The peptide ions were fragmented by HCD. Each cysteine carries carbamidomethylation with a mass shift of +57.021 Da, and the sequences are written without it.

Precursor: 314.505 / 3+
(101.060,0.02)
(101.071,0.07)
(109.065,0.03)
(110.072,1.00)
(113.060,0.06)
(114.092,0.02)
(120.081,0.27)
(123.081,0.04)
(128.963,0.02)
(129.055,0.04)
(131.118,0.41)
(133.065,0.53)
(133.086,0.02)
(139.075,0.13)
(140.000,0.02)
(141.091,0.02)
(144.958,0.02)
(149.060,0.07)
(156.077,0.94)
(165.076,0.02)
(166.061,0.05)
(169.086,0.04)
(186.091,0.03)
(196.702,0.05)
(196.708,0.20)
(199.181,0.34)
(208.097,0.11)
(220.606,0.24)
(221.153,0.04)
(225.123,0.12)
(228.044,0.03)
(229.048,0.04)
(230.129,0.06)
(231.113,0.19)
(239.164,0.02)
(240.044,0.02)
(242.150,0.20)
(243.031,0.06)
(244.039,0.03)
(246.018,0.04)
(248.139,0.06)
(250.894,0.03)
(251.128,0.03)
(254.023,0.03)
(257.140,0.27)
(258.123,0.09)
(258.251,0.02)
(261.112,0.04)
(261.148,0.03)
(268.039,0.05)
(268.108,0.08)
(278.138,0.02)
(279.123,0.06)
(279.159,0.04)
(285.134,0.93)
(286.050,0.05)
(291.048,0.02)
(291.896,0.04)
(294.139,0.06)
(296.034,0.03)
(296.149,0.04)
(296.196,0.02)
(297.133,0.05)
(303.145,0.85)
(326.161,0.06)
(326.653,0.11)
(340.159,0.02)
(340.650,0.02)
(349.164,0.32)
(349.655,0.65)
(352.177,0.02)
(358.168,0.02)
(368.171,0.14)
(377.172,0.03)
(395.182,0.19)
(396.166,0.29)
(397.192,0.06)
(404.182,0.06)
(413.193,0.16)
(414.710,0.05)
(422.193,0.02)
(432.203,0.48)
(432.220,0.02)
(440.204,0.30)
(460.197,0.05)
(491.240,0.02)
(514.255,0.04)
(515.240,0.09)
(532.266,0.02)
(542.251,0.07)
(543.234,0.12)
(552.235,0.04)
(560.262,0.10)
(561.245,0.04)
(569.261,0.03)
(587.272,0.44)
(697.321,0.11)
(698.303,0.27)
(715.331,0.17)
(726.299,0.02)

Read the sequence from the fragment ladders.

Precursor neutral mass is 940.493 Da (m/z 314.505, charge state 3+).

The y series is read from the C-terminus and starts from water plus a proton (19.018):
y1 156.077: +137.059 = H
y2 303.145: +147.068 = F
y3 440.204: +137.059 = H
y4 587.272: +147.068 = F
y5 715.331: +128.059 = Q
What remains between the final y ion and the whole peptide (MH+)? 226.17 = a gap consistent with L/I + L/I

Together the steps give <226.17>QFHFH, with each open stretch written as its mass.

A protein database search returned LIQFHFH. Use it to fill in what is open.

LI weighs 226.168, for the gap of 226.17.
The whole peptide comes to 940.492 Da, against 940.493 measured.

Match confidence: firm, 99%
Explained peaks: 110.07 [H immonium] | 156.08 [y1] | 285.13 [y2-H2O] | 303.15 [y2] | 349.66 [y5-NH3^2] | 432.20 [internal FHF] | 587.27 [y4] | 199.18 [a2] | 440.20 [y3] | 698.30 [y5-NH3] | 120.08 [F immonium] | 220.61 [y3^2] | 242.15 [internal IQ] | 715.33 [y5] | 413.19 [internal QFH] | 560.26 [internal QFHF] | 101.07 [Q immonium] | 294.14 [y4^2] | 414.71 [y6^2] | 569.26 [y4-H2O] | 422.19 [y3-H2O] | 358.17 [y5^2]